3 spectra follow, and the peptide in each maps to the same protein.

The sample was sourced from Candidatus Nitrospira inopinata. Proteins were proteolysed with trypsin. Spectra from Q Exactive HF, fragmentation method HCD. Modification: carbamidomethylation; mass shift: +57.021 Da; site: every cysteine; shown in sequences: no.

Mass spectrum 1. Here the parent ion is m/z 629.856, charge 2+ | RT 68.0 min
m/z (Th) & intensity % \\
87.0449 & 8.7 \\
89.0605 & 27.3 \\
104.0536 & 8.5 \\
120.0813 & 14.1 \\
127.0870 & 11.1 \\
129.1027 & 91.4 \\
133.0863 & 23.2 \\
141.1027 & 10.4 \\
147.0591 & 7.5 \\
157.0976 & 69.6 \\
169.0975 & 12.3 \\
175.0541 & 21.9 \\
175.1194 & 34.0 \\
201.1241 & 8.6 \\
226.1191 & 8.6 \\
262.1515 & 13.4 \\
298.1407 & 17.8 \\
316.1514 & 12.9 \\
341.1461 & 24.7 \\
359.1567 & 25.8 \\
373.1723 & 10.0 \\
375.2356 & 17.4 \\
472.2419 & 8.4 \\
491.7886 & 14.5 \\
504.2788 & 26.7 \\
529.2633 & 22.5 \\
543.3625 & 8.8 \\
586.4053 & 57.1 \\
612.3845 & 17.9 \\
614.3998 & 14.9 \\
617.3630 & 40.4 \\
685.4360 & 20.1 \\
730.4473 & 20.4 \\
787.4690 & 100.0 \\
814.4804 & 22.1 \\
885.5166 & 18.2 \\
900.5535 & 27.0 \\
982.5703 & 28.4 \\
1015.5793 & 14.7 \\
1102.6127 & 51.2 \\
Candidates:
* (carb)-ISDLGLIEISR (0.90)
Annotation: [(175.12, "y(1)"), (262.15, "y(2)"), (375.24, "y(3)"), (504.28, "y(4)"), (617.36, "y(5)"), (730.45, "y(6)"), (787.47, "y(7)"), (900.55, "y(8)"), (1015.58, "y(9)"), (1102.61, "y(10)"), (157.10, "b(1)"), (359.16, "b(3)"), (472.24, "b(4)"), (529.26, "b(5)"), (226.12, "b(2)-H2O"), (341.15, "b(3)-H2O"), (129.10, "a(1)"), (201.12, "internal IS"), (298.14, "internal SDL-H2O"), (316.15, "internal SDL"), (373.17, "internal SDLG")]

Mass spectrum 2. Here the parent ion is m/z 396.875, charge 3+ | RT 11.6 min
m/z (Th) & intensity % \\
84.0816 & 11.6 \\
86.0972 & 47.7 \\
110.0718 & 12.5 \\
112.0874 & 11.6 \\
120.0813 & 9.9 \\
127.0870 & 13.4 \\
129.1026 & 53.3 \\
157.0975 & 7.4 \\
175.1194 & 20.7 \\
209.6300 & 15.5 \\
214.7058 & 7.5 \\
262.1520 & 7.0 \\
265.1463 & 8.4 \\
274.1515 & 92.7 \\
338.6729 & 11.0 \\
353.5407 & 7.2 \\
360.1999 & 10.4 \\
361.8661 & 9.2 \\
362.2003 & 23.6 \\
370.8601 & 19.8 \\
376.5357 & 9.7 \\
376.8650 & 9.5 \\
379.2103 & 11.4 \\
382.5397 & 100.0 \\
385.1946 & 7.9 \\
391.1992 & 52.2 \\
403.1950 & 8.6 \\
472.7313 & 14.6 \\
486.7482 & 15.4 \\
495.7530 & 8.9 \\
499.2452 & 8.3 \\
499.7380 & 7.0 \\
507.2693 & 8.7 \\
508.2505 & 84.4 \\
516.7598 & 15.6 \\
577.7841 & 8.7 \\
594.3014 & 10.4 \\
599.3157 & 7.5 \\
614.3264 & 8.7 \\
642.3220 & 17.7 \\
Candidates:
* (carb)-IAREEERSR (0.85)
* something else (0.15)
Annotation: [(175.12, "y(1)"), (262.15, "y(2)"), (209.63, "y(3)^2"), (274.15, "y(4)^2"), (338.67, "y(5)^2"), (403.20, "y(6)^2"), (516.76, "y(8)^2"), (157.10, "b(1)"), (642.32, "b(5)"), (265.15, "y(4)-H2O^2"), (472.73, "y(7)-NH3^2"), (508.25, "y(8)-NH3^2"), (129.10, "a(1)"), (614.33, "a(5)"), (391.20, "precursor-NH3^3"), (86.10, "imm(L/I)"), (112.09, "imm(R-NH3)")]

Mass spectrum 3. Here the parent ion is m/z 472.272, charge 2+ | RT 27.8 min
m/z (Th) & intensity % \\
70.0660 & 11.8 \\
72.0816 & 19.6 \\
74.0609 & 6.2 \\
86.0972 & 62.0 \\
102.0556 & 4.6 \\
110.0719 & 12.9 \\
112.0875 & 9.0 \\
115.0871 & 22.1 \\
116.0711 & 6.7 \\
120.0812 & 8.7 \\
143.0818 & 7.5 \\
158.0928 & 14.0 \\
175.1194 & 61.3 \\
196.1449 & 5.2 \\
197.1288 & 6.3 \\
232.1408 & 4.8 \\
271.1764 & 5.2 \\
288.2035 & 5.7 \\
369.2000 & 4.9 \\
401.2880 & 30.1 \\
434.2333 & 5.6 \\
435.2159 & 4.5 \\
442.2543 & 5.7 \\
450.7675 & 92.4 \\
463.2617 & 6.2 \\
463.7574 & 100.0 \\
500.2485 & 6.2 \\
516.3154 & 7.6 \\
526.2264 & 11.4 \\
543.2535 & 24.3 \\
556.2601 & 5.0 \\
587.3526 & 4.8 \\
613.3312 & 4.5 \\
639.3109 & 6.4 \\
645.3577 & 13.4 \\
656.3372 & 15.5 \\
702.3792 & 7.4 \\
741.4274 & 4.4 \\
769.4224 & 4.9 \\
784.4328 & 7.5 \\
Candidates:
* (carb)-VREDLLR (0.90)
Annotation: [(175.12, "y(1)"), (288.20, "y(2)"), (401.29, "y(3)"), (516.32, "y(4)"), (645.36, "y(5)"), (143.08, "b(1)"), (543.25, "b(4)"), (656.34, "b(5)"), (769.42, "b(6)"), (158.09, "y(1)-NH3"), (271.18, "y(2)-NH3"), (784.43, "y(6)-NH3"), (526.23, "b(4)-NH3"), (639.31, "b(5)-NH3"), (115.09, "a(1)"), (741.43, "a(6)"), (463.26, "precursor-H2O^2"), (463.76, "precursor-NH3^2"), (72.08, "imm(V)"), (86.10, "imm(L/I)"), (102.06, "imm(E)"), (112.09, "imm(R-NH3)")]

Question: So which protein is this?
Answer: Ribonuclease G (rng, A0A0S4KRU8).

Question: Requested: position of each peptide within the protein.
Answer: IAREEERSR (158-166), ISDLGLIEISR (393-403), VREDLLR (406-412).

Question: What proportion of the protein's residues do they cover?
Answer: Sequence coverage: 27/502 residues, 5%.